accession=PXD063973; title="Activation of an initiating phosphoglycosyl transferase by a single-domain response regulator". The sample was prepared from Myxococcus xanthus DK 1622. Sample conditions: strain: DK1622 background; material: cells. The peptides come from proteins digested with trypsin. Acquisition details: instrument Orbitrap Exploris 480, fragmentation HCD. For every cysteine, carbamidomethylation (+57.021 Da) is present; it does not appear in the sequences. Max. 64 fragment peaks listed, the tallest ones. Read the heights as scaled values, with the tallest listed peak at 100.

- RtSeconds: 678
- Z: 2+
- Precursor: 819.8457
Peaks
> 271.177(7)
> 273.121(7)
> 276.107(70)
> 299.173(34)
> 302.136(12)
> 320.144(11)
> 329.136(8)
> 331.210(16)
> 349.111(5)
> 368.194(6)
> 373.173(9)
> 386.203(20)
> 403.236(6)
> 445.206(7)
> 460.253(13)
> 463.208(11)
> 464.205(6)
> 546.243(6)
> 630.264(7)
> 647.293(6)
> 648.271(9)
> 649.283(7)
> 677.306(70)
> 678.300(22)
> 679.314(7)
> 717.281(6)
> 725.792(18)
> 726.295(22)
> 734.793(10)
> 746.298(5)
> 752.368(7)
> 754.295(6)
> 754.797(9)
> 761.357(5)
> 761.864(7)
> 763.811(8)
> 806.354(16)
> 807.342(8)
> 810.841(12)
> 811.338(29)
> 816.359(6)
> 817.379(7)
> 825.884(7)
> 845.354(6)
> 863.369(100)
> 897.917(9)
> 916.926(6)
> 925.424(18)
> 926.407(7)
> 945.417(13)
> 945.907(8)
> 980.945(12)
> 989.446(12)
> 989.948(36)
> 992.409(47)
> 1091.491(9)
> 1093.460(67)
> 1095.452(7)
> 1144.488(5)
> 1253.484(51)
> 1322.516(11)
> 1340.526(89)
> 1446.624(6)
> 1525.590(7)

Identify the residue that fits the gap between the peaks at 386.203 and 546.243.
gap=160.040; residue=cysteine (C) with carbamidomethylation; residue mass=160.031

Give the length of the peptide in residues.
A total of 15 residues.

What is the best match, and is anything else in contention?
{"LGQSCTEGEGCEGVR": 0.99}

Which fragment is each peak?
y3 = 331.210 | y4 = 460.253 | y6 = 677.306 | y7 = 806.354 | y8 = 863.369 | y9 = 992.409 | y10 = 1093.460 | y11 = 1253.484 | y12 = 1340.526 | y13²⁺ = 734.793 | y14 = 1525.590 | b3 = 299.173 | b4 = 386.203 | b5 = 546.243 | b6 = 647.293 | y8-H2O = 845.354 | y12-H2O = 1322.516 | y13-H2O²⁺ = 725.792 | y14-H2O²⁺ = 754.295 | y14-NH3²⁺ = 754.797 | b4-H2O = 368.194 | b6-NH3 = 630.264 | a3 = 271.177 | precursor-H2O²⁺ = 810.841 | precursor-NH3²⁺ = 811.338 | internal GQS = 273.121 | y13-H2O²⁺ iso1 = 726.295

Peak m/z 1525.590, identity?
m/z 1525.590 is due to y14, that is, the last 14 residues (GQSCTEGEGCEGVR), charge 1+.

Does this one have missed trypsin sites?
None.

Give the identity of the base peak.
The ion y8 accounts for m/z 863.369: the last 8 residues (GEGCEGVR), charge 1+.

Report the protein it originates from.
Lipoprotein (MXAN_2551, Q1D9A3), residues 197 to 211 (other genes whose proteins hold it: 1).